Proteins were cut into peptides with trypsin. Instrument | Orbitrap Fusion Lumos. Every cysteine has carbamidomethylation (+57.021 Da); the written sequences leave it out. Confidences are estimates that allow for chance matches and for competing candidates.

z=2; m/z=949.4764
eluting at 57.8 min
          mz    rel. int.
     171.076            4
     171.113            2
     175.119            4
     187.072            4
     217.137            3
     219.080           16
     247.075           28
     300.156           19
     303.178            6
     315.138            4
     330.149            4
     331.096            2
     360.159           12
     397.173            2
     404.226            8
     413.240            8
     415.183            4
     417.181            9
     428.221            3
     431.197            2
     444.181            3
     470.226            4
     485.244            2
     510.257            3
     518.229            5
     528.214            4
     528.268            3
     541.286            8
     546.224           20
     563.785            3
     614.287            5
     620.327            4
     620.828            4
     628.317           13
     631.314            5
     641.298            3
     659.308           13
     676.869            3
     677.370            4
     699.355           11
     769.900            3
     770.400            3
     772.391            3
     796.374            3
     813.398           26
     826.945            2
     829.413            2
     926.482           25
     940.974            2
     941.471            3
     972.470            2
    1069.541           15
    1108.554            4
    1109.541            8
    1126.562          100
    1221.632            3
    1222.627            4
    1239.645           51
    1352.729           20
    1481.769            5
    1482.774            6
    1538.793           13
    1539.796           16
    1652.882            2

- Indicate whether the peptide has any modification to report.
  Yes. Present: methylation on E9.

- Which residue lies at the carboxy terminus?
  Arginine, symbol R.

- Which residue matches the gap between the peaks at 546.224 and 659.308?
  The gap comes to 113.084. The residue that fits is leucine or isoleucine (L/I), residue mass 113.084.

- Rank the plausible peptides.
  DMLGELLGE[Methyl]LNASHTGAR, 0.90

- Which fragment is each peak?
  internal LG (171.113), y1+ (175.119), internal GE (187.072), a2+ (219.080), b2+ (247.075), internal LGE (300.156), y3+ (303.178), b3+ (360.159), y4+ (404.226), internal LGEL (413.240), b4+ (417.181), internal MLGE (431.197), a5+ (518.229), b5-H2O+ (528.214), y5+ (541.286), b5+ (546.224), y11++ (563.785), y12++ (620.327), y12++ 13C (620.828), y6+ (628.317), a6+ (631.314), b6-H2O+ (641.298), b6+ (659.308), y13++ (676.869), y13++ 13C (677.370), y7+ (699.355), y15++ (769.900), y15++ 13C (770.400), b7+ (772.391), y8-NH3+ (796.374), y8+ (813.398), b8+ (829.413), y9+ (926.482), b9+ (972.470), y10+ (1069.541), y11-H2O+ (1108.554), y11-NH3+ (1109.541), y11+ (1126.562), y12-H2O+ (1221.632), y12-NH3+ (1222.627), y12+ (1239.645), y13+ (1352.729), y14+ (1481.769), y14+ 13C (1482.774), y15+ (1538.793), y15+ 13C (1539.796)

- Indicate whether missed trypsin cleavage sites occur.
  No missed sites.

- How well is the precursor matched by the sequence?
  The calculated value is m/z 949.4755, and the resulting error is +1.0 ppm.